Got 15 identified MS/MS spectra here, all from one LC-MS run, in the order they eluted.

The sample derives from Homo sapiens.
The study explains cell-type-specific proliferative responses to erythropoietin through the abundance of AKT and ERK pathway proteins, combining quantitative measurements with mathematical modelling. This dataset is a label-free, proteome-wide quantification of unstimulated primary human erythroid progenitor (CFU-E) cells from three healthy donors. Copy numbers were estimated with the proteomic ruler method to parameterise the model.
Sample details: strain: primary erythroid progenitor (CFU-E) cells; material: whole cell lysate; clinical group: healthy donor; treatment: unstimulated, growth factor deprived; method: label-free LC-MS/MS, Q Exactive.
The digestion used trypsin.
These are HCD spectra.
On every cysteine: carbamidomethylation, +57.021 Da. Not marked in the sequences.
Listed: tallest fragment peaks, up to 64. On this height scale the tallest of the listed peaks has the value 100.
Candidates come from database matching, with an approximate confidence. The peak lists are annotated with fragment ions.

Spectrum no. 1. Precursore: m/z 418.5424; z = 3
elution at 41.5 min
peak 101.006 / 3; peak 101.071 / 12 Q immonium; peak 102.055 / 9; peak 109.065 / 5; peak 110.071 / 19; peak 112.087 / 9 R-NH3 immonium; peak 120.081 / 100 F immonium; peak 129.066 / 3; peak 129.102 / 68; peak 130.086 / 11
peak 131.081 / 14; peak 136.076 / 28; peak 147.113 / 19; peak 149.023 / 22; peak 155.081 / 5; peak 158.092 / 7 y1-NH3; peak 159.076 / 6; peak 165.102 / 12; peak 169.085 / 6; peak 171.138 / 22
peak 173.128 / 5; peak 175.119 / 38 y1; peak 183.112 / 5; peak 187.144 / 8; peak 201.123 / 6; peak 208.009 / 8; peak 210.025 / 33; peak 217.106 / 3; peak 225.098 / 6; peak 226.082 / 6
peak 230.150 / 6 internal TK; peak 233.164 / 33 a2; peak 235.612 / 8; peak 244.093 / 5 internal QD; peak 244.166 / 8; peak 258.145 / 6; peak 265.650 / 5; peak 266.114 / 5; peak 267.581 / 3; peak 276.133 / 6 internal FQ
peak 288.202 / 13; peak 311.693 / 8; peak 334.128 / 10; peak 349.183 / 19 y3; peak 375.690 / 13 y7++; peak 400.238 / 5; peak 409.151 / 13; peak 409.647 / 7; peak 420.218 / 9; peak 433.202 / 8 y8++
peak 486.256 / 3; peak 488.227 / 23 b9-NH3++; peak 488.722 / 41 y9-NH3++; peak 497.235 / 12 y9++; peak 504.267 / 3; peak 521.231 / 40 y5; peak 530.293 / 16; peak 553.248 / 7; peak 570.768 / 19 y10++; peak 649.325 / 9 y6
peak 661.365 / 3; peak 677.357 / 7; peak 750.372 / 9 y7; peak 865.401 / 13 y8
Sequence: LFQDTKGDSSR
Estimated confidence: 99%
Next best: none
Stretches of unproven order: G7-D8

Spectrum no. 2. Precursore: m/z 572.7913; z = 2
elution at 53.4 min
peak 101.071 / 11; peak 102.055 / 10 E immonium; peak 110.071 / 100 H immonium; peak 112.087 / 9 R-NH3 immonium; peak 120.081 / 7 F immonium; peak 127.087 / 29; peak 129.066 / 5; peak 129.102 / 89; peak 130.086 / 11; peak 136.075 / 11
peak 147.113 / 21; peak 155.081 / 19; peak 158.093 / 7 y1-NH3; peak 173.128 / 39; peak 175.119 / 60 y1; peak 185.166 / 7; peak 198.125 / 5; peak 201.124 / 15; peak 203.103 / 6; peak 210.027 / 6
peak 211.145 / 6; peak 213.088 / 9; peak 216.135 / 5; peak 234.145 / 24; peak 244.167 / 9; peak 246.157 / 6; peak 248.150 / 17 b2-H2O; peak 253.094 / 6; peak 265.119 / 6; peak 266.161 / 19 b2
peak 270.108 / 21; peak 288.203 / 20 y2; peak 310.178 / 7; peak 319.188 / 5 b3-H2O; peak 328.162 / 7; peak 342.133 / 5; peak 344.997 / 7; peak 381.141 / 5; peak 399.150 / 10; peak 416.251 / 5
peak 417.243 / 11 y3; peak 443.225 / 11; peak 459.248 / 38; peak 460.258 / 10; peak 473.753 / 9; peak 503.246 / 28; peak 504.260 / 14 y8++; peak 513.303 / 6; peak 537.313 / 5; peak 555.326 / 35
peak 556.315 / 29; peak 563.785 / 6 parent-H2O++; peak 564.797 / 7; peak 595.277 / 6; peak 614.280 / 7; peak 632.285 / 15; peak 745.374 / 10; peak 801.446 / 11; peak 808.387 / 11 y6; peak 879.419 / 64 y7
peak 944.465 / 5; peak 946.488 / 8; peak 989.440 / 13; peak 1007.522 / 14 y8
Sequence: HKAFEDELR
Estimated confidence: 99%
Next best: none
Stretches of unproven order: F4-D6

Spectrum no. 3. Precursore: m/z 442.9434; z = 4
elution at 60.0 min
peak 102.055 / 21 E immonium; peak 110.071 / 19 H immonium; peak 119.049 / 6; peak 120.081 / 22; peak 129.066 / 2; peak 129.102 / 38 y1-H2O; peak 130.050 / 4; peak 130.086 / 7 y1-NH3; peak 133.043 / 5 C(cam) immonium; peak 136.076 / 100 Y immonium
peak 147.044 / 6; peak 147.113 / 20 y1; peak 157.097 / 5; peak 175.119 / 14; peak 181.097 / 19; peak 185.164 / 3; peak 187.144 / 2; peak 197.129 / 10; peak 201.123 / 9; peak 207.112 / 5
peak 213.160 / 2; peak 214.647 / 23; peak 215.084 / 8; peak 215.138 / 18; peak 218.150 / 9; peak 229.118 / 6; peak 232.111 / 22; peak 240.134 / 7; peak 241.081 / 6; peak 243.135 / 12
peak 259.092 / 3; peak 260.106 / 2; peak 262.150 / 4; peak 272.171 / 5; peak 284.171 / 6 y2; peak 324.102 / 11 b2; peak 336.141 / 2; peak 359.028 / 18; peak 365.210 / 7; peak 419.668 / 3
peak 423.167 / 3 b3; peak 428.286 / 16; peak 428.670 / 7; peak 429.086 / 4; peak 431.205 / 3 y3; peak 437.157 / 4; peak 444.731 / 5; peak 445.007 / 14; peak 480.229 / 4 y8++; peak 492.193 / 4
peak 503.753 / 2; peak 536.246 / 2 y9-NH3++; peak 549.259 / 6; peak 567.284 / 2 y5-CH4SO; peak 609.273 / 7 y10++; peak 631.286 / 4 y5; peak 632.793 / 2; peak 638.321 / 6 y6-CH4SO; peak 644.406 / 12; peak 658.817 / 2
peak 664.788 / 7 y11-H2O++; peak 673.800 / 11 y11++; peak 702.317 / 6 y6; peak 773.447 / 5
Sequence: YCVEEEEKAAEM[+15.9949]HK
Estimated confidence: 99%
Next best: none
Stretches of unproven order: Y1-C2, E7-K8, A10-E11

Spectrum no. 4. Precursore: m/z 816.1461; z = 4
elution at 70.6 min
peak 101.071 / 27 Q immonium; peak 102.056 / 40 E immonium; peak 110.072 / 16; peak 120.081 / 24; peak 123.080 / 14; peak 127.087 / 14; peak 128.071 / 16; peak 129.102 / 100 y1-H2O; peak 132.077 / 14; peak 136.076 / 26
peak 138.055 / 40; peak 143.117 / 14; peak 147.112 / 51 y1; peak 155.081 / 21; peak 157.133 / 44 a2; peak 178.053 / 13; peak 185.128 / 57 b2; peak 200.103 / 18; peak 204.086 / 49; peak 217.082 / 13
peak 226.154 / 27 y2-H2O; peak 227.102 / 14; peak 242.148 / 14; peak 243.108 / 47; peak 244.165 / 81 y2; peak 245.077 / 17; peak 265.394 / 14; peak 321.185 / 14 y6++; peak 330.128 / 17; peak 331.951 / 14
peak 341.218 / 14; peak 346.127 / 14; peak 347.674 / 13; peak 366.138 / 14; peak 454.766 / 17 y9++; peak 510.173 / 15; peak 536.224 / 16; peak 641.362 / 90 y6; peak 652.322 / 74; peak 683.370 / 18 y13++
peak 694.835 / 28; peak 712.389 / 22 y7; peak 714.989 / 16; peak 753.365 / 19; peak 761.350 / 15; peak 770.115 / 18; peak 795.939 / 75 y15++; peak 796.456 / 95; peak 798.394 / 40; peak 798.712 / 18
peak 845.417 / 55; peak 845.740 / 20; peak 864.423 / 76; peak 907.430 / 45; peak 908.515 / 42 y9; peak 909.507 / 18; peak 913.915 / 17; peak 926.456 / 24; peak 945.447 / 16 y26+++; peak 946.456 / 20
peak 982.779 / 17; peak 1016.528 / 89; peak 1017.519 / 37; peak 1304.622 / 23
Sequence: LANQDEGPEDEEDEVPKKQNSPVAPTAQPK via the M+1 peak
Estimated confidence: 90%
Next best: none
Stretches of unproven order: L1-A2, N3-Q4, D5-V15, P16-K17, K18-S21, P22-V23, P25-Q28

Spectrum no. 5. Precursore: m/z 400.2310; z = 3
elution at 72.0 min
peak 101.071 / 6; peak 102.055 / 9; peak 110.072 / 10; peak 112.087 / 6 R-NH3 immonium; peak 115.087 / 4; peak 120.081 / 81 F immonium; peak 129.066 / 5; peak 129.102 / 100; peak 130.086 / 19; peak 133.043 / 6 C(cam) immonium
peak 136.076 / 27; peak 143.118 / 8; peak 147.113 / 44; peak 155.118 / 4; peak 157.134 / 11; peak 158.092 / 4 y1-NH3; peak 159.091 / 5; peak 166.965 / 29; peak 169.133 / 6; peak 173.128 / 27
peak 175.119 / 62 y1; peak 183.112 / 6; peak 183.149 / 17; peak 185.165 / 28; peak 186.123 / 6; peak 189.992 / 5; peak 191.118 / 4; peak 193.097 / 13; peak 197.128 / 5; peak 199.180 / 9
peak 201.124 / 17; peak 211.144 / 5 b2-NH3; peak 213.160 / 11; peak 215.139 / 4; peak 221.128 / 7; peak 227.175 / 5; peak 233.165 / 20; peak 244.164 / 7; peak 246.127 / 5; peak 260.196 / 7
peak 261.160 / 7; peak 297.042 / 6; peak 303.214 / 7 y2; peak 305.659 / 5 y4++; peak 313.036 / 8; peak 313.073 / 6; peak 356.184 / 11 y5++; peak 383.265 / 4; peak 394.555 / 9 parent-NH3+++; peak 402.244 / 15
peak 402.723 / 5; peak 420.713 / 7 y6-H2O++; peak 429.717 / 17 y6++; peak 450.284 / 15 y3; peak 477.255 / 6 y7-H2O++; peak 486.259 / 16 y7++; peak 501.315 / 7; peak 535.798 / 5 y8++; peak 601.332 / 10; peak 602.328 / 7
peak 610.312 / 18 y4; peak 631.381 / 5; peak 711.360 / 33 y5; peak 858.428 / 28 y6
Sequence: KVLFTCFKR
Estimated confidence: 99%
Next best: none
Stretches of unproven order: none

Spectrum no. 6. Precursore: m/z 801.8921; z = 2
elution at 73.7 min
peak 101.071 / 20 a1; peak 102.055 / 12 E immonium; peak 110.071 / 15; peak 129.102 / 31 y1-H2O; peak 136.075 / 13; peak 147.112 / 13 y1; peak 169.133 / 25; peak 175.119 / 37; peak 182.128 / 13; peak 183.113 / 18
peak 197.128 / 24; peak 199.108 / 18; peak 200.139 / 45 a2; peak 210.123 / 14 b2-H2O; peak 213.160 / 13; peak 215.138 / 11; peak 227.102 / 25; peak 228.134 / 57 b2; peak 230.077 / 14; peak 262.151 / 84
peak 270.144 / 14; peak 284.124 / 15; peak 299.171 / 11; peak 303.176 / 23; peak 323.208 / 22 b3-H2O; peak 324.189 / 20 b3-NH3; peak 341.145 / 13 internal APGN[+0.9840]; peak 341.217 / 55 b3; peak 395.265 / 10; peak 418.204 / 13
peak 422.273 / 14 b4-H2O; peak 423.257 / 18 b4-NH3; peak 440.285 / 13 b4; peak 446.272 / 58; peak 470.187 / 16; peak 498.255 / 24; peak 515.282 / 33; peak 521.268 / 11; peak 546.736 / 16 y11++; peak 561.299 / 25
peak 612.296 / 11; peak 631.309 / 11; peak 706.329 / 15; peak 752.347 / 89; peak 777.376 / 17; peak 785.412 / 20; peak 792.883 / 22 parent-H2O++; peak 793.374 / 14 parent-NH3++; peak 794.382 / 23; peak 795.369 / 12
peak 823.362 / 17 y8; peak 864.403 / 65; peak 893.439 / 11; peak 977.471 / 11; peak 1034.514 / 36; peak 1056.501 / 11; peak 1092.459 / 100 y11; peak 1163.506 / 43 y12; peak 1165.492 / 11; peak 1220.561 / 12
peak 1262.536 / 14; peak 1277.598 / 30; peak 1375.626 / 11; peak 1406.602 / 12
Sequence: QVLVAPGN[+0.9840]AGTACSEK
Estimated confidence: 90%
Next best: none
Stretches of unproven order: Q1-V2, P6-N8, A9-E15

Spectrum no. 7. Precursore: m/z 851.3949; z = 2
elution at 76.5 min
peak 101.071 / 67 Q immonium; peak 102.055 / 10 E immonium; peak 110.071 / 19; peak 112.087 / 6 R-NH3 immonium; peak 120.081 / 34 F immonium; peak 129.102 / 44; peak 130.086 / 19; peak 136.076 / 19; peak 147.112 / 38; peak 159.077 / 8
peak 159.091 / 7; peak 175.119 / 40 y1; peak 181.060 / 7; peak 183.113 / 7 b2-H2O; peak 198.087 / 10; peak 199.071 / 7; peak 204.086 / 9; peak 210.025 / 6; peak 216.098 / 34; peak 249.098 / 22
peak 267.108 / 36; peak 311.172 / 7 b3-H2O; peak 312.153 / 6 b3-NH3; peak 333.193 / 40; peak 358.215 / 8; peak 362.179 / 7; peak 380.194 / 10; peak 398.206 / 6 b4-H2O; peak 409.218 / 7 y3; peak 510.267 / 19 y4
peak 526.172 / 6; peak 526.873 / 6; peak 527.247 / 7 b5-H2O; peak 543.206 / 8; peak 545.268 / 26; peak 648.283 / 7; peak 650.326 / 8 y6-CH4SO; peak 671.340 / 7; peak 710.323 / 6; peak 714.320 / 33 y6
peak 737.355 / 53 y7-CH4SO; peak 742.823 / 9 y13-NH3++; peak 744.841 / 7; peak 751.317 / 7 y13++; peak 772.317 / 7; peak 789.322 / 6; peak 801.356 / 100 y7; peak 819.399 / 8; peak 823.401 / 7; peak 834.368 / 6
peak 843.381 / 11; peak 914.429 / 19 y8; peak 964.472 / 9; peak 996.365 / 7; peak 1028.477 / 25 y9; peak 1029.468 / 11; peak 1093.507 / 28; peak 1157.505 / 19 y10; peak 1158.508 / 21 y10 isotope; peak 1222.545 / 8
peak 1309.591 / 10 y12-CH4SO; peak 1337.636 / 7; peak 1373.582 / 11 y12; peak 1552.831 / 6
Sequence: LSQSEENISGM[+15.9949]TSFR
Estimated confidence: 99%
Next best: none
Stretches of unproven order: L1-S2, S4-E5, G10-M11, S13-F14

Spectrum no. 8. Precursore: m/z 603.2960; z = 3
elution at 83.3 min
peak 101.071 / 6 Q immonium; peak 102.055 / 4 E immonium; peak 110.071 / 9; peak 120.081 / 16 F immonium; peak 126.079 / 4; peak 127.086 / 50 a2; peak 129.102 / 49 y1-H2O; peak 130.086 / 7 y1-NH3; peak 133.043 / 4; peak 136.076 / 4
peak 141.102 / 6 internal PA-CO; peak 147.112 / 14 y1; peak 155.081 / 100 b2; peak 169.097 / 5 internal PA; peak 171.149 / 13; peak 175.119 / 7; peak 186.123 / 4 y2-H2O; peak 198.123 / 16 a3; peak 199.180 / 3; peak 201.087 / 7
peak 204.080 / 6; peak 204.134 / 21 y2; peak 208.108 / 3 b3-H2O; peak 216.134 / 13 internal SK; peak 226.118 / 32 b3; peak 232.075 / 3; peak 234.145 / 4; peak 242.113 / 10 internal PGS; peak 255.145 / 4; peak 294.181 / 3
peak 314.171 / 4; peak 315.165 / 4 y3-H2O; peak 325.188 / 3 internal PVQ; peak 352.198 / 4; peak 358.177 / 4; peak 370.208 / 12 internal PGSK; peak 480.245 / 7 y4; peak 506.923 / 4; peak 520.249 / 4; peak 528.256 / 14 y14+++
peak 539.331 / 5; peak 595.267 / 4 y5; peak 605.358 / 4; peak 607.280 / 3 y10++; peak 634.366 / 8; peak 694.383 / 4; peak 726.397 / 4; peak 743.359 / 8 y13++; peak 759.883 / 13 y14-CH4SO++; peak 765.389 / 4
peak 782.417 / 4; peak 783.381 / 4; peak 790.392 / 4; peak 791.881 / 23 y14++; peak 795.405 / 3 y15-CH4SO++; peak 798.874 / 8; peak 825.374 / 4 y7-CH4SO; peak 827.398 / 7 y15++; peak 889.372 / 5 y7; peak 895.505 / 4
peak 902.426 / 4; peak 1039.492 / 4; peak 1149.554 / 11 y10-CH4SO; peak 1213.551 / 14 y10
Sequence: GPAPGSKPVQFM[+15.9949]DFEGK
Estimated confidence: 99%
Next best: none
Stretches of unproven order: G1-P2, G5-K7, P8-Q10, F11-M12, F14-E15

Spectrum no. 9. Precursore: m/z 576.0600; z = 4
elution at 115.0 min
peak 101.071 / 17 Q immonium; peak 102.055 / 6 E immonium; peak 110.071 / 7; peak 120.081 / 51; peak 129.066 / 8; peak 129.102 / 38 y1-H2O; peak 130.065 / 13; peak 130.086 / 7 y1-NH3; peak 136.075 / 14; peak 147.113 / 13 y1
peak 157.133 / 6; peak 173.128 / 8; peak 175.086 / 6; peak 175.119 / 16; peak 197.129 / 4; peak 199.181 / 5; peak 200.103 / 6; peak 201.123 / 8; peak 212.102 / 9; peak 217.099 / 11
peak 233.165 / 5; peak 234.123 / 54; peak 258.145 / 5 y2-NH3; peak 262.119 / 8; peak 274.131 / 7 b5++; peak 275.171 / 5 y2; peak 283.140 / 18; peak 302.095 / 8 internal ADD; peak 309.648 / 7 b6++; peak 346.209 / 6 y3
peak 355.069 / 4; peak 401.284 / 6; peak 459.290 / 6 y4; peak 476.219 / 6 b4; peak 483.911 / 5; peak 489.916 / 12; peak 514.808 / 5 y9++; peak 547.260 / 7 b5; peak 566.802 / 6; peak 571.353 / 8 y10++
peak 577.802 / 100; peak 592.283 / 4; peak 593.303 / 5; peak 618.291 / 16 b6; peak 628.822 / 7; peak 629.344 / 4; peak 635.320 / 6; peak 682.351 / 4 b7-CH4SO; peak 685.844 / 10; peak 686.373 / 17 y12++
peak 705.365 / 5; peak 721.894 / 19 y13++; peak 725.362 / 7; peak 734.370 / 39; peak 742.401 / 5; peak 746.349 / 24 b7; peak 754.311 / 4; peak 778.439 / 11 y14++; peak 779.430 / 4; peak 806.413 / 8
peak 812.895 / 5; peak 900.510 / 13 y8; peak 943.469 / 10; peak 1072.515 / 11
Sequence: KAM[+15.9949]EAAQLADDLKAQLELAQK
Estimated confidence: 99%
Next best: none
Stretches of unproven order: K1-E4, A14-E17

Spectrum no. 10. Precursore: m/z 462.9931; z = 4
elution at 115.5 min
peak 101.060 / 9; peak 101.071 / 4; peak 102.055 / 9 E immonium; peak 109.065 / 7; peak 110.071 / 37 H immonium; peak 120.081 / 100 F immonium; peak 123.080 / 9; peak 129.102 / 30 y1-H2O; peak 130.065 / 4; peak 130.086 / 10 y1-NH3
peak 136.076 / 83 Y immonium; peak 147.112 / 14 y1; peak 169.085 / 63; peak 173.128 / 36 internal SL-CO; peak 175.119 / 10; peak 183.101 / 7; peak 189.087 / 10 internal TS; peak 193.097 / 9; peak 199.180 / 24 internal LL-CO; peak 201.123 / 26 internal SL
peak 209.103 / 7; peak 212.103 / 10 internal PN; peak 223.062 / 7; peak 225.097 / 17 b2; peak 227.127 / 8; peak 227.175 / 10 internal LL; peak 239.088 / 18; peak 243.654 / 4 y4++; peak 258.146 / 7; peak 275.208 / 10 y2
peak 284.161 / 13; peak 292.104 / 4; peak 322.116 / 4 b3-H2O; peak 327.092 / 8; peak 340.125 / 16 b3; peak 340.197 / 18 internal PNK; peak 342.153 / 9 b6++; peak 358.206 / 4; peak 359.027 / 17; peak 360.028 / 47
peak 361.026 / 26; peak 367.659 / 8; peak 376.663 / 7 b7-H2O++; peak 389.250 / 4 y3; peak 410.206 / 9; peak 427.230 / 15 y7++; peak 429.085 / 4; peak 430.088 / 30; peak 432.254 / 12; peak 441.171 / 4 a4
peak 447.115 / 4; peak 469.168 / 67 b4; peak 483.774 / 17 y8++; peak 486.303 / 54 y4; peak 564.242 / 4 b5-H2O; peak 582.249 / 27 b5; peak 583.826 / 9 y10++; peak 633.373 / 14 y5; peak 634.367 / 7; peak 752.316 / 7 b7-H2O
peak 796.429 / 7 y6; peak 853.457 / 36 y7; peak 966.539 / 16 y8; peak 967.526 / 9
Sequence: HSDELTSLLGYFPNKK
Estimated confidence: 99%
Next best: none
Stretches of unproven order: H1-S2, S7-L8

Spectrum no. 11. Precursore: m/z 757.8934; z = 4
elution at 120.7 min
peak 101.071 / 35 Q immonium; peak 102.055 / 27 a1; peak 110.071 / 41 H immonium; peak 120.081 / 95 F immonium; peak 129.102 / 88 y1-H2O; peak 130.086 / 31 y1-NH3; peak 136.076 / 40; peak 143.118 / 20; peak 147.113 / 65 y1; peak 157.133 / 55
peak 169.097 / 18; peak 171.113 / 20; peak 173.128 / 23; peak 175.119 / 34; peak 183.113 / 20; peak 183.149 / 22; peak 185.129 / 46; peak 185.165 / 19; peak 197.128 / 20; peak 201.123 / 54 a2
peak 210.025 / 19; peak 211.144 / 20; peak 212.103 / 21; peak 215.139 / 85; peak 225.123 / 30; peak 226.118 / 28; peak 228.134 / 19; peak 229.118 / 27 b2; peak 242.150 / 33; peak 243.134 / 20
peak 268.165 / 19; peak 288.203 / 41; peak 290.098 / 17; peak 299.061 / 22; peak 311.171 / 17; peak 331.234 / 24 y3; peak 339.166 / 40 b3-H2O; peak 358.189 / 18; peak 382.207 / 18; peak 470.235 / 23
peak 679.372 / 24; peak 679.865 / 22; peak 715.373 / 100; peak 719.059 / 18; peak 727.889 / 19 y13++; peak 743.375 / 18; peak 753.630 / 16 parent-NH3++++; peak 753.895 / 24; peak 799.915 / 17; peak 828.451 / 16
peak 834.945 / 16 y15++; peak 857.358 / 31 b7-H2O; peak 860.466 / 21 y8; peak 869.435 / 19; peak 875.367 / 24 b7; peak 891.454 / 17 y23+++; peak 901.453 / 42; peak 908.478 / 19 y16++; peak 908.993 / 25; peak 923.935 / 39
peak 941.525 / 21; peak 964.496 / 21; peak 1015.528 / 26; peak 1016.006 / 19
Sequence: EVQM[+15.9949]HSFPLQFTLHCALLANKTDLAK
Estimated confidence: 90%
Next best: none
Stretches of unproven order: E1-V2, M4-F7, P8-Q10, T12-L13, H14-L18, A19-D23, L24-A25

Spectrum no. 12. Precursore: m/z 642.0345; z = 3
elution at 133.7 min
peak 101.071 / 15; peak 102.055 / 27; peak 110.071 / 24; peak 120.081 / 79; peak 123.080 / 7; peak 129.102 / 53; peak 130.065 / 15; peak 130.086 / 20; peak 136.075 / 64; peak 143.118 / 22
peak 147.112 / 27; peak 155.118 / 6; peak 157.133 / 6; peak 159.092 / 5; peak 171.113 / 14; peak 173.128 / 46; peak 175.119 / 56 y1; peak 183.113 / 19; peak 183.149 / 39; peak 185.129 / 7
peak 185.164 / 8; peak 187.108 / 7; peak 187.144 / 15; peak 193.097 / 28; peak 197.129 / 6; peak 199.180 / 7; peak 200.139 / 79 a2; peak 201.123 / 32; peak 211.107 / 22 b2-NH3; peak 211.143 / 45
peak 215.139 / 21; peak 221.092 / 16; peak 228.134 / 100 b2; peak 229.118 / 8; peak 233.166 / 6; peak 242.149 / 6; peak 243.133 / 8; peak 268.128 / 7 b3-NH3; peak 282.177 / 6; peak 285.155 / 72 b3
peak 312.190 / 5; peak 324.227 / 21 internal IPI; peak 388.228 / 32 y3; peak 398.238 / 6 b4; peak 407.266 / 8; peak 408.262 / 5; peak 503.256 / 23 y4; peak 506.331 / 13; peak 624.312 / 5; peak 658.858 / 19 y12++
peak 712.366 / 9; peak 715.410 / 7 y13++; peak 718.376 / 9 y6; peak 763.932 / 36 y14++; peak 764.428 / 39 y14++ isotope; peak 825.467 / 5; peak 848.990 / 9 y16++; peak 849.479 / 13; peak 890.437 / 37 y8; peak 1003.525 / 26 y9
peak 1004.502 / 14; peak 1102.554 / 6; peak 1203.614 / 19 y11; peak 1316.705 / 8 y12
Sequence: NLGIPIITVLGDSKN[+0.9840]NVR
Estimated confidence: 95%
Next best: none
Stretches of unproven order: N1-L2, T8-V9, G11-D12, S13-K14, N16-V17

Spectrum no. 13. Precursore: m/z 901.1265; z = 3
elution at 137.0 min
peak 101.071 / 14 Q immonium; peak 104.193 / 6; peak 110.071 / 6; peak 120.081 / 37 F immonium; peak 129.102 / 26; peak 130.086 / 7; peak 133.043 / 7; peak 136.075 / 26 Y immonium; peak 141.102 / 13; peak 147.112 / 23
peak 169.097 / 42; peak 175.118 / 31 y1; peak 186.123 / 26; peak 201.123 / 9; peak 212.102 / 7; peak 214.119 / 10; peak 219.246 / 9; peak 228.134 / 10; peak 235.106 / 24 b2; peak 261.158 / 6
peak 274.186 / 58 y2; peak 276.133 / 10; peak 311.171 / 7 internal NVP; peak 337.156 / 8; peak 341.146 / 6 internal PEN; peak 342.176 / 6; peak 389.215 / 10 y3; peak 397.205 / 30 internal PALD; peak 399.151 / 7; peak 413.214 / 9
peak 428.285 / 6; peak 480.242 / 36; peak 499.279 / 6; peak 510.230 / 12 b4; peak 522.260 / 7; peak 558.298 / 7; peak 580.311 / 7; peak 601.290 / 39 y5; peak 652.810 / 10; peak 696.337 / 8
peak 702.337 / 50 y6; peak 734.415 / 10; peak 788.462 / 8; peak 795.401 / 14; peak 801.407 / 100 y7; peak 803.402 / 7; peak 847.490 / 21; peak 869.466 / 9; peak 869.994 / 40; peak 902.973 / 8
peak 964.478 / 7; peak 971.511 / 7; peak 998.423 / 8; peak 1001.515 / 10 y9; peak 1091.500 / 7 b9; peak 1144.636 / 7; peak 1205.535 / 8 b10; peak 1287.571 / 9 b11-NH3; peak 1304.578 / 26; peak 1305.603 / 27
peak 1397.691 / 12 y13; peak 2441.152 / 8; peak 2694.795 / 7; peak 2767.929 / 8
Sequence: YAFQPENQINVPALDTVVTPDDVR
Estimated confidence: 90%
Next best: none
Stretches of unproven order: Y1-A2, F3-Q4, P5-I9, P12-D15, T16-V17, P20-D21

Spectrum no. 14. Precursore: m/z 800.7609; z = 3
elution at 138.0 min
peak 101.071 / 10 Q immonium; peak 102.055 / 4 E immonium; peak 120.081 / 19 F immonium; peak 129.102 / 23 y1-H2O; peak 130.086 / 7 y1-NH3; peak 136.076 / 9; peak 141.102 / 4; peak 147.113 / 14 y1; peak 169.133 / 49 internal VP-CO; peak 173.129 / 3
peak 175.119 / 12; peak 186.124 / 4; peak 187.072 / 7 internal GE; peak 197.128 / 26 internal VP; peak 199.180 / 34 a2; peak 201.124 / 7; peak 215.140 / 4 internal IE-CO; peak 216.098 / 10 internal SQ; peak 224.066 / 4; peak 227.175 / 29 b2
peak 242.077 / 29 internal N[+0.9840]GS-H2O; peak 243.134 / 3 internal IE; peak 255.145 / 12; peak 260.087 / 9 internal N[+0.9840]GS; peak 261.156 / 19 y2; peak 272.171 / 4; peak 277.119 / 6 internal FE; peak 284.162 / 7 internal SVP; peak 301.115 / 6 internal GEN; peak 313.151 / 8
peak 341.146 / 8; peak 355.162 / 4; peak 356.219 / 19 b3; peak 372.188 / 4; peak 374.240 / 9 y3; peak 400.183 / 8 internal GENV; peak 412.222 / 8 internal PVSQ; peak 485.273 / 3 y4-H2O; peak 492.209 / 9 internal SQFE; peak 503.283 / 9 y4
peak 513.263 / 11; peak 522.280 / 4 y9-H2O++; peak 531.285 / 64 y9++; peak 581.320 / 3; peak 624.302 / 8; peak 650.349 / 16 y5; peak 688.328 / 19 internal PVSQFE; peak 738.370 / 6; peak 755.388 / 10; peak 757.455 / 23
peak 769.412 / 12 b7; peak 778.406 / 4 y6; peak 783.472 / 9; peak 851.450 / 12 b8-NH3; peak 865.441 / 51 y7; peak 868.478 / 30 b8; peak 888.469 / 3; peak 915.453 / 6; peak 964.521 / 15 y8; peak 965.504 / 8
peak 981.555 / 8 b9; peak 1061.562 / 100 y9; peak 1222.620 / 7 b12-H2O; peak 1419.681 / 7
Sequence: LIEIGENVLN[+0.9840]GSVPVSQFEINK
Estimated confidence: 99%
Next best: none
Stretches of unproven order: I4-N7, N10-V13

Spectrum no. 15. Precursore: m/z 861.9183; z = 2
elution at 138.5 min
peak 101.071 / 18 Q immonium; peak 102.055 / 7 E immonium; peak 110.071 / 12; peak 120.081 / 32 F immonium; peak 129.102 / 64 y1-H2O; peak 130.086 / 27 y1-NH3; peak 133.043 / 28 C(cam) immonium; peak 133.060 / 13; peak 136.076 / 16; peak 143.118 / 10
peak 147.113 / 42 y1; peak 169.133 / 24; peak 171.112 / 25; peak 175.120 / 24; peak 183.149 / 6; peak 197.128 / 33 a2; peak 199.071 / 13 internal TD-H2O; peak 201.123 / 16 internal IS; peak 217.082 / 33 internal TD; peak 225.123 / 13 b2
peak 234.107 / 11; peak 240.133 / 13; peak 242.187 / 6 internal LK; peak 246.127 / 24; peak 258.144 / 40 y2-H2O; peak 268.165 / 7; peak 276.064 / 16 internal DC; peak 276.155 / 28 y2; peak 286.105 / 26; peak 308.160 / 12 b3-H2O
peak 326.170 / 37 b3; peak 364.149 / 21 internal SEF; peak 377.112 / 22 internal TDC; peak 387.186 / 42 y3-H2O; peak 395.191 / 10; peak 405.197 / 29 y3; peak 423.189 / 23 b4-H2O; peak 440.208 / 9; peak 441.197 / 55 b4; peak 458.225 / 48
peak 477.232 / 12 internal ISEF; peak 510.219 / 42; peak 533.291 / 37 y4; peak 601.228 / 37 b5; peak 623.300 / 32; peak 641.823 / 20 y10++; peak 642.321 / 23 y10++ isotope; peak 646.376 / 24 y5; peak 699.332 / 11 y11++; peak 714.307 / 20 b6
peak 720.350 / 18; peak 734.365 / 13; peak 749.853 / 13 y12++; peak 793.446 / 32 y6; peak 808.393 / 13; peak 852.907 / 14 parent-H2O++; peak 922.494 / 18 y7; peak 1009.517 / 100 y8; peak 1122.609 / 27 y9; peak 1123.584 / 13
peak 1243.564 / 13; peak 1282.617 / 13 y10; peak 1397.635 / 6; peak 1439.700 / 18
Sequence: [-17.0265]-QLTDCISEFLKEEK
Estimated confidence: 99%
Next best: none
Stretches of unproven order: Q1-L2